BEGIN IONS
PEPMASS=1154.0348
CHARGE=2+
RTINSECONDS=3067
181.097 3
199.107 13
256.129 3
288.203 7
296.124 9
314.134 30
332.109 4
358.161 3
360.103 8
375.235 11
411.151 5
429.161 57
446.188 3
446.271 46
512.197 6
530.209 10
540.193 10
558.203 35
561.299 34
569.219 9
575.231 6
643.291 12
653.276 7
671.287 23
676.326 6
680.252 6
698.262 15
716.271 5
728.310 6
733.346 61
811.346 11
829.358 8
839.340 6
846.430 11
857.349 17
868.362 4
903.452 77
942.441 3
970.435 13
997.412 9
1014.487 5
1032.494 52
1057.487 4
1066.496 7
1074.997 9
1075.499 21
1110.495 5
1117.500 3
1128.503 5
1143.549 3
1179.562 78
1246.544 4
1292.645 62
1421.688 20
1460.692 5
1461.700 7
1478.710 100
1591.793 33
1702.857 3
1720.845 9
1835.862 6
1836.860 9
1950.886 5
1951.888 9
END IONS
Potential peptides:
  SAPTDDELGELFEGIGDDASIR (confidence 99%)
Mods: none; Chemical formula: C97H151N25O40; Monoisotopic mass: 2306.0550 Da; Cleavages seen: 19 of 21; Protein match: Maintenance of telomere capping protein 1 (CTHT_0074470, G0SI47); Position in protein: 10-31; Protein's organism: Chaetomium thermophilum; Observed mass: 2306.055 Da; Order not shown by the fragments: S1-A2, I21-R22
Fragment annotation:
- int(PT-H2O), 181.097
- int(PT), 199.107
- b3, 256.129
- y2, 288.203
- int(PTD-H2O), 296.124
- int(PTD), 314.134
- int(TDD), 332.109
- int(DEL), 358.161
- int(DDE), 360.103
- y3, 375.235
- int(PTDD), 429.161
- y4, 446.271
- int(PTDDE), 558.203
- y5, 561.299
- b6-H2O, 569.219
- int(PTDDEL), 671.287
- y6, 676.326
- b7-H2O, 698.262
- b7, 716.271
- y7, 733.346
- b8-H2O, 811.346
- b8, 829.358
- y8, 846.430
- b9-H2O, 868.362
- y9, 903.452
- b10-H2O, 997.412
- y10-H2O, 1014.487
- y10, 1032.494
- y20 2+, 1074.997
- y20 2+ M+1, 1075.499
- b11-H2O, 1110.495
- b11, 1128.503
- y11, 1179.562
- y12, 1292.645
- y13, 1421.688
- y14-H2O, 1460.692
- y14-H2O M+1, 1461.700
- y14, 1478.710
- y15, 1591.793
- y16, 1720.845
- y17, 1835.862
- y17 M+1, 1836.860
- y18, 1950.886
- y18 M+1, 1951.888

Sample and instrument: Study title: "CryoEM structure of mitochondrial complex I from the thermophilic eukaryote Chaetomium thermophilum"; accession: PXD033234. Sample organism: Thermochaetoides thermophila. Sample details: material: purified mitochondrial complex I. The proteins had been digested by trypsin. Instrument and fragmentation method: Orbitrap Fusion Lumos, HCD.